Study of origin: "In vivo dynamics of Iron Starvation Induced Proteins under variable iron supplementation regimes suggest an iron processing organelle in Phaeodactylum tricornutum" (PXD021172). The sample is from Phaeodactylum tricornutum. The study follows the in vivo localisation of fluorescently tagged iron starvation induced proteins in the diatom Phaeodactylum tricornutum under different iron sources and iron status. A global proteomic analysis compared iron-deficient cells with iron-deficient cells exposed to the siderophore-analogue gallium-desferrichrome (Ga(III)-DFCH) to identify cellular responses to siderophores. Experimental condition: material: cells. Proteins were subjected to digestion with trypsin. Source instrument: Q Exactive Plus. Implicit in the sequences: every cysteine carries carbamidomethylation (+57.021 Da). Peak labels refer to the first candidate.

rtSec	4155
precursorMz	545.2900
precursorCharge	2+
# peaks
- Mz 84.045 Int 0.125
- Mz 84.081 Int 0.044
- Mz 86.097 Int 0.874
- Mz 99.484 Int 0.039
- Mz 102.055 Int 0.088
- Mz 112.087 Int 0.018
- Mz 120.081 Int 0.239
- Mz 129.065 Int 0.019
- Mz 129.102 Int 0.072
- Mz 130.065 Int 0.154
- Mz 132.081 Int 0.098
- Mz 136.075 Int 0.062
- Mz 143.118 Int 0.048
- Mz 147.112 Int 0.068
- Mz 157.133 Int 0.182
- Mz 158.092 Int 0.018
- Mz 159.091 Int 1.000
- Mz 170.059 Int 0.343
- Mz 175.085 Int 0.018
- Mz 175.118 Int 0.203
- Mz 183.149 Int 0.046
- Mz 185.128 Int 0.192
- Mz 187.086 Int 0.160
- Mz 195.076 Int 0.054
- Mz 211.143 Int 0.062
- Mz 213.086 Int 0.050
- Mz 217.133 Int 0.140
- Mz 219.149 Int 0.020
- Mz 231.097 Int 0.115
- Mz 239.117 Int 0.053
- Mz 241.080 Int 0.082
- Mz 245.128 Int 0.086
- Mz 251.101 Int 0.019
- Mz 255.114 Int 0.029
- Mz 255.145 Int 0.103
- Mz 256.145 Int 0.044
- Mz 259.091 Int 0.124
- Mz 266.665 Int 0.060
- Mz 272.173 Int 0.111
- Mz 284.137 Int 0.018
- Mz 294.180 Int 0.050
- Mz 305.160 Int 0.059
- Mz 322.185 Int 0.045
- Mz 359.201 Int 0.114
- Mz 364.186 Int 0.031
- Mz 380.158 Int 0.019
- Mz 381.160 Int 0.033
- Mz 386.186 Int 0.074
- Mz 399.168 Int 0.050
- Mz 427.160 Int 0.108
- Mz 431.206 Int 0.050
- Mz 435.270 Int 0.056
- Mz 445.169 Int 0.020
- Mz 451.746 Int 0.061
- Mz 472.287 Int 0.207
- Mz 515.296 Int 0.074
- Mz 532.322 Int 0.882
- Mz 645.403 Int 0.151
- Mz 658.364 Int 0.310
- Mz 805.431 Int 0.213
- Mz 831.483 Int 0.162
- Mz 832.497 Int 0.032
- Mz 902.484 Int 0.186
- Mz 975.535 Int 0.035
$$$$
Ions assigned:
175.118 → y1 +R
322.185 → y2 +F
435.270 → y3 +L
532.322 → y4 +P
266.665 → y4++
645.403 → y5 +L
831.483 → y6 +W
259.091 → b2 +EE
445.169 → b3 +W
158.092 → y1-NH3
305.160 → y2-NH3
515.296 → y4-NH3
241.080 → b2-H2O
427.160 → b3-H2O
102.055 → a1
231.097 → a2
183.149 → int. LP-CO
211.143 → int. LP
84.045 → E-H2O immonium
86.097 → L/I immonium
112.087 → R-NH3 immonium
120.081 → F immonium
159.091 → W immonium
Candidate: EEWLPLFR
Confidence in the match: 99%
Chemical formula: C53H76N12O13; Theoretical neutral mass: 1088.5655 Da; Precursor mass error: -0.0 ppm; Bonds covered: 6 of 7; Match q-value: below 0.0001; Protein's organism: Phaeodactylum tricornutum